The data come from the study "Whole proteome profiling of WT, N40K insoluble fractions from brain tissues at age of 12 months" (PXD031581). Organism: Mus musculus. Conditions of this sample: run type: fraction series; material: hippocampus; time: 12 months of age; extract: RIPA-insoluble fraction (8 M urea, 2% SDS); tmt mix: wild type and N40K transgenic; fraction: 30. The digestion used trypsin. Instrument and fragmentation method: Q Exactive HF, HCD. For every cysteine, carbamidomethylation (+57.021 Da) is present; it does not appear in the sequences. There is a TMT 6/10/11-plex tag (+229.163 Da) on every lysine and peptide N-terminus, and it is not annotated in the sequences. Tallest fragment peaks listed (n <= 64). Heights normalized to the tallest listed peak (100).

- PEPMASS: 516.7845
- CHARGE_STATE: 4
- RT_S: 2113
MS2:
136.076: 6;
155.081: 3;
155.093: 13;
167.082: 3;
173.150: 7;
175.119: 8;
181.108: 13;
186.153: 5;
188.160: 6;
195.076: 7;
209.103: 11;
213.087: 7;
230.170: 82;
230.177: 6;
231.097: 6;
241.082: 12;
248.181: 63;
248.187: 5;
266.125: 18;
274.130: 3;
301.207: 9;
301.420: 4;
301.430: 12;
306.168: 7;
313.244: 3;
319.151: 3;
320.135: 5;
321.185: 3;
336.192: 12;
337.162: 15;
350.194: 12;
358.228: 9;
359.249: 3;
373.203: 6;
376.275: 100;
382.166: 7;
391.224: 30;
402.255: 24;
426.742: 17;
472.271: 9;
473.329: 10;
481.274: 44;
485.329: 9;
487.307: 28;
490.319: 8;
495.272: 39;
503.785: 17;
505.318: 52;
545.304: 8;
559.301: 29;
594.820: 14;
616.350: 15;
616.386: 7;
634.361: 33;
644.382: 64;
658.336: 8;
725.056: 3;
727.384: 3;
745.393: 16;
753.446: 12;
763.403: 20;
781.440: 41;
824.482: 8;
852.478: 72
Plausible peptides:
1) ATLEHAHQALEEEK (prob. 99%)
Formula: C84[13C]8H148N22[15N]2O29; Error: +1.7 ppm; Matched intensity: 69%; Cleavages seen: 12 of 13; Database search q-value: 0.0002; From protein: Guanylate cyclase soluble subunit alpha-1 (Gucy1a1, Q9ERL9); Protein's organism: Mus musculus; Observed mass: 2063.109 Da
Assignments:
181.108	int HA-CO
209.103	int HA
230.170	cleaved tag
266.125	int HQ
301.207	b1
337.162	int AHQ
359.249	y1-NH3
373.203	b8³⁺
376.275	y1
391.224	b5²⁺
402.255	b2
426.742	b6²⁺
487.307	y2-H2O
495.272	b7²⁺
505.318	y2
559.301	b8²⁺
594.820	b9²⁺
616.350	y3-H2O
616.386	a4
634.361	y3
644.382	b4
745.393	y4-H2O
753.446	a5
763.403	y4
781.440	b5
824.482	a6
852.478	b6